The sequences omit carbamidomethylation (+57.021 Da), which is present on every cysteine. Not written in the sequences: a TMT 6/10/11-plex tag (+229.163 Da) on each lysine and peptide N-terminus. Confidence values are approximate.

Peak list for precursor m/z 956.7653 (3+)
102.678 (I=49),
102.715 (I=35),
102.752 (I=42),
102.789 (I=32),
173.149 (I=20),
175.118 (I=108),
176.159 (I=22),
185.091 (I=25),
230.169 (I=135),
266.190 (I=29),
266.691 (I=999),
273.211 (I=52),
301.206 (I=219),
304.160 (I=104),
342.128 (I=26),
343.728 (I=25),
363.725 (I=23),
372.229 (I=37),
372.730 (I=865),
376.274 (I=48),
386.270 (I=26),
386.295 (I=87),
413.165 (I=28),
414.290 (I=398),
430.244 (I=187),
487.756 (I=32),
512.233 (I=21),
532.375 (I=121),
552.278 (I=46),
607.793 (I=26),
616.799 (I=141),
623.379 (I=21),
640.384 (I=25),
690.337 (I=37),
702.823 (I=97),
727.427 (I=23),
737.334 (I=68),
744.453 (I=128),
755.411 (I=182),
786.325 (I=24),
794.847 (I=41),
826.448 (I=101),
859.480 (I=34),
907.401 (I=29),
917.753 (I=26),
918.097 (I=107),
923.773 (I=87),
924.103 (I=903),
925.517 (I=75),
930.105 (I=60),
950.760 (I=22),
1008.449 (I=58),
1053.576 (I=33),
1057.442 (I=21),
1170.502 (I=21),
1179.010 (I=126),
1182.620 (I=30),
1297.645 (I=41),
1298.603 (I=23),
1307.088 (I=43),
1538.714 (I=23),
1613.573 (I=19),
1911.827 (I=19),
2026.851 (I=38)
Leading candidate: AIPEDAVQEDS(ph)GDEEDDPDKR (0.99)
Modified residues: phosphorylation on S11; Formula: C109[13C]8H185N28[15N]2O51P; Theoretical neutral mass: 2867.2752 Da; Explained intensity: 86%; Backbone bonds with an ion: 17 of 20; Protein match: Histone deacetylase 1 (hdac1, A0A2R8QIW0); Residues the ladder does not order: P3-E4, G12-D13, P18-D19
Fragment matches:
266.691 → y2²⁺
924.103 → precursor-H3PO4³⁺
372.730 → y4²⁺
414.290 → b2
301.206 → b1
430.244 → y5²⁺
755.411 → b5
616.799 → y8²⁺
230.169 → whole tag
744.453 → y4
1179.010 → y19-H3PO4²⁺
532.375 → y2
175.118 → y1
826.448 → b6
702.823 → y10²⁺
386.295 → a2
925.517 → b7
737.334 → y11-H3PO4²⁺
1008.449 → y16-H3PO4²⁺
273.211 → a1
552.278 → y7²⁺
794.847 → y12-H3PO4²⁺
1297.645 → b10
2026.851 → b17-H3PO4
859.480 → y5
1053.576 → b8
487.756 → y6²⁺
1182.620 → b9
413.165 → internal-PEDA
607.793 → y8-H2O²⁺
342.128 → internal-PED
640.384 → b4
786.325 → y11²⁺
1298.603 → b20-H3PO4²⁺
727.427 → y4-NH3
1538.714 → b13-H3PO4
363.725 → y4-H2O²⁺
950.760 → precursor-H2O³⁺
1057.442 → y16²⁺
512.233 → internal-PEDAV
1911.827 → b16-H3PO4

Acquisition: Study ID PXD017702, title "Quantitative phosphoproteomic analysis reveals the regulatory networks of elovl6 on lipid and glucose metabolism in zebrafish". Derived from Danio rerio. The sample: material: liver; extract: IMAC phosphopeptide enrichment; tmt mix: wild type and elovl6 knockout livers. Enzymatic digestion was performed using trypsin. The instrument in this experiment was Q Exactive Plus; ions were fragmented by HCD.